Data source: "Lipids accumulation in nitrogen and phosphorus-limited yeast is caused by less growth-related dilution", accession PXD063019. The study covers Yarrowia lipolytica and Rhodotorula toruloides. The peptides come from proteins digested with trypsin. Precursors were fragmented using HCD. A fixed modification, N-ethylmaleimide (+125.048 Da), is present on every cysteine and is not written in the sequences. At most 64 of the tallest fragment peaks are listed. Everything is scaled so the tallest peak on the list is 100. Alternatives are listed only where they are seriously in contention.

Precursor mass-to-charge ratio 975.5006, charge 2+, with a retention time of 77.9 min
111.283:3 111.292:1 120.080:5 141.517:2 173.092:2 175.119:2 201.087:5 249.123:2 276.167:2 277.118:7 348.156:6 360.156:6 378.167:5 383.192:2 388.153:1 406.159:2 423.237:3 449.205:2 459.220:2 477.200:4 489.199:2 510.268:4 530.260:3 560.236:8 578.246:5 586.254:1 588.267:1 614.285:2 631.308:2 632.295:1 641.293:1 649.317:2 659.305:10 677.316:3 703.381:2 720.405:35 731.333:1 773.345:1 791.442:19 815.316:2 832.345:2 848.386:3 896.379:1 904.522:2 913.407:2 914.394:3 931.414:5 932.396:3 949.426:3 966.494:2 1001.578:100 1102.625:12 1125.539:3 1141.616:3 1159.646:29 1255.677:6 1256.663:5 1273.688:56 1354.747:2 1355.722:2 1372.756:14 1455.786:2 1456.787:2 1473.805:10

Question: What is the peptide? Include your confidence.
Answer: AEFETVNGTPIAPLSFTR
Probability correct: 0.99

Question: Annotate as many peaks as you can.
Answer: y1 (175.12); y2 (276.17); y3 (423.24); y4 (510.27); y6 (720.41); y7 (791.44); y8 (904.52); y9 (1001.58); y10 (1102.63); y11 (1159.65); y12 (1273.69); y13 (1372.76); y14 (1473.81); b2 (201.09); b3 (348.16); b4 (477.20); b5 (578.25); b6 (677.32); b8 (848.39); b9 (949.43); y6-NH3 (703.38); y12-H2O (1255.68); y12-NH3 (1256.66); y13-H2O (1354.75); y13-NH3 (1355.72); y14-H2O (1455.79); y14-NH3 (1456.79); b5-H2O (560.24); b6-H2O (659.31); b7-H2O (773.35); b9-H2O (931.41); b9-NH3 (932.40); a2 (173.09); a4 (449.21); a6 (649.32); prec-H2O^2 (966.49); int FT (249.12); int EF (277.12); int FET-H2O (360.16); int FET (378.17); int EFE-H2O (388.15); int EFE (406.16); immonium F (120.08)

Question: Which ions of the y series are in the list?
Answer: y1, y2, y3, y4, y6, y7, y8, y9, y10, y11, y12, y13 and y14.

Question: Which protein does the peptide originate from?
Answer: Uncharacterized protein (Rt10032_c01g0068, A0A511K6S5, Rhodotorula toruloides), residues 1381 to 1398; the same sequence is also encoded elsewhere (other genes: 3).

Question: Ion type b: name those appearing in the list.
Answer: b2, b3, b4, b5, b6, b8 and b9.

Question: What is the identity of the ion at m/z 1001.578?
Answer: For m/z 1001.578, the assignment is y9: the last 9 residues (PIAPLSFTR), charge 1+.